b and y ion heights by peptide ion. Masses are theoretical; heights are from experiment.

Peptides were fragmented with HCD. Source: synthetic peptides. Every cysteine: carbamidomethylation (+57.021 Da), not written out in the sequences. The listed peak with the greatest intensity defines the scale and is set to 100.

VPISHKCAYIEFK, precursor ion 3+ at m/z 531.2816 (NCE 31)
147.1128 : 19 <y1> | 197.1284 : 11 <b2> | 294.1812 : 47 <y2> | 423.2238 : 8 <y3> | 465.7231 : 3 <y7 2+> | 528.7684 : 3 <b9 2+> | 529.7706 : 15 <y8 2+> | 536.3079 : 10 <y4> |
598.3000 : 15 <y9 2+> | 641.8161 : 68 <y10 2+> | 649.8317 : 2 <b11 2+> | 698.3581 : 52 <y11 2+> | 699.3712 : 23 <y5> | 746.8845 : 100 <y12 2+> | 770.4083 : 10 <y6> | 930.4390 : 18 <y7> |
1058.5339 : 10 <y8> | 1195.5929 : 2 <y9> | 1282.6249 : 3 <y10>

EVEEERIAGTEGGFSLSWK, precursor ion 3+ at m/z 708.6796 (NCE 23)
147.1128 : 13 <y1> | 229.1183 : 20 <b2> | 420.2242 : 13 <y3> | 620.3402 : 27 <y5> | 676.8459 : 13 <y13 2+> | 767.4086 : 13 <y6> | 819.4177 : 27 <y15 2+> | 824.4301 : 27 <y7> |
881.4516 : 80 <y8> | 883.9390 : 27 <y16 2+> | 948.4603 : 100 <y17 2+> | 956.4683 : 13 <b8> | 1010.4942 : 27 <y9> | 1168.5634 : 20 <y11>

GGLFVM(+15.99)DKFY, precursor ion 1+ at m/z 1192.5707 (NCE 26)
228.1343 : 4 <b3> | 329.1496 : 2 <y2> | 375.2027 : 15 <b4> | 457.2445 : 16 <y3> | 474.2711 : 23 <b5> | 572.2715 : 13 <y4> | 621.3065 : 21 <b6> | 719.3069 : 36 <y5> |
736.3334 : 25 <b7> | 818.3753 : 17 <y6> | 864.4284 : 39 <b8> | 965.4437 : 10 <y7> | 1011.4968 : 100 <b9> | 1078.5278 : 3 <y8>

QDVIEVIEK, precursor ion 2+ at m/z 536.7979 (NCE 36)
147.1128 : 56 <y1> | 244.0928 : 40 <b2> | 276.1554 : 77 <y2> | 343.1612 : 14 <b3> | 389.2395 : 69 <y3> | 488.3079 : 56 <y4> | 617.3505 : 100 <y5> | 730.4345 : 73 <y6> |
829.5029 : 29 <y7> | 944.5299 : 10 <y8>

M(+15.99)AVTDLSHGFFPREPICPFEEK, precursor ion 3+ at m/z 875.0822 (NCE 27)
147.1128 : 11 <y1> | 219.0798 : 43 <b2> | 276.1554 : 16 <y2> | 318.1482 : 53 <b3> | 419.1959 : 6 <b4> | 510.2469 : 3 <y8 2+> | 534.2228 : 6 <b5> | 647.3069 : 3 <b6> |
649.3192 : 10 <y5> | 701.3452 : 11 <y11 2+> | 734.3389 : 4 <b7> | 774.8794 : 7 <y12 2+> | 848.4136 : 20 <y13 2+> | 871.3978 : 3 <b8> | 876.9243 : 20 <y14 2+> | 907.9484 : 4 <b16 2+> |
945.4538 : 31 <y15 2+> | 987.9637 : 9 <b17 2+> | 988.9698 : 41 <y16 2+> | 1019.4866 : 6 <y8> | 1036.4901 : 4 <b18 2+> | 1045.5118 : 21 <y17 2+> | 1103.0253 : 27 <y18 2+> | 1110.0243 : 4 <b19 2+> |
1153.5492 : 100 <y19 2+> | 1174.5455 : 14 <b20 2+> | 1203.0834 : 34 <y20 2+> | 1222.5562 : 4 <b11> | 1238.6019 : 6 <y21 2+> | 1401.6831 : 3 <y11> | 1548.7516 : 3 <y12>

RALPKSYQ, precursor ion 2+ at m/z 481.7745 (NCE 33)
147.0764 : 100 <y1> | 228.1455 : 8 <b2> | 283.6923 : 6 <b5 2+> | 310.1397 : 43 <y2> | 327.2083 : 25 <b6 2+> | 341.2296 : 74 <b3> | 397.1718 : 3 <y3> | 408.7400 : 21 <b7 2+> |
438.2823 : 10 <b4> | 525.2667 : 5 <y4> | 566.3773 : 84 <b5> | 622.3195 : 21 <y5> | 653.4093 : 31 <b6> | 806.4407 : 3 <y7> | 816.4727 : 28 <b7>

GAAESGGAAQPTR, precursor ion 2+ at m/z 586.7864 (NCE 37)
129.0659 : 26 <b2> | 175.1190 : 8 <y1> | 200.1030 : 29 <b3> | 329.1456 : 4 <b4> | 373.2194 : 41 <y3> | 501.2780 : 12 <y4> | 572.3151 : 25 <y5> | 643.3522 : 12 <y6> |
700.3737 : 25 <y7> | 757.3951 : 64 <y8> | 844.4272 : 100 <y9> | 973.4697 : 22 <y10> | 1044.5068 : 6 <y11>

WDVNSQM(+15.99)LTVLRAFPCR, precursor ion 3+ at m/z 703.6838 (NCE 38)
175.1190 : 89 <y1> | 302.1135 : 100 <b2> | 401.1819 : 17 <b3> | 432.2024 : 43 <y3> | 460.2502 : 8 <y7 2+> | 509.7844 : 25 <y8 2+> | 560.3082 : 38 <y9 2+> | 579.2708 : 17 <y4> |
616.8502 : 48 <y10 2+> | 650.3079 : 37 <y5> | 690.3679 : 18 <y11 2+> | 754.3972 : 5 <y12 2+> | 797.9133 : 18 <y13 2+> | 806.4090 : 15 <y6> | 854.9347 : 28 <y14 2+> | 904.4689 : 23 <y15 2+> |
961.9824 : 15 <y16 2+>

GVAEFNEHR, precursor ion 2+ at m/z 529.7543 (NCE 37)
157.0972 : 100 <b2> | 175.1190 : 58 <y1> | 228.1343 : 34 <b3> | 278.1353 : 4 <y4 2+> | 312.1779 : 69 <y2> | 351.6695 : 18 <y5 2+> | 357.1768 : 3 <b4> | 416.1908 : 6 <y6 2+> |
441.2205 : 18 <y3> | 451.7094 : 10 <y7 2+> | 555.2634 : 43 <y4> | 702.3318 : 77 <y5> | 831.3744 : 35 <y6> | 884.3897 : 3 <b8> | 902.4115 : 69 <y7>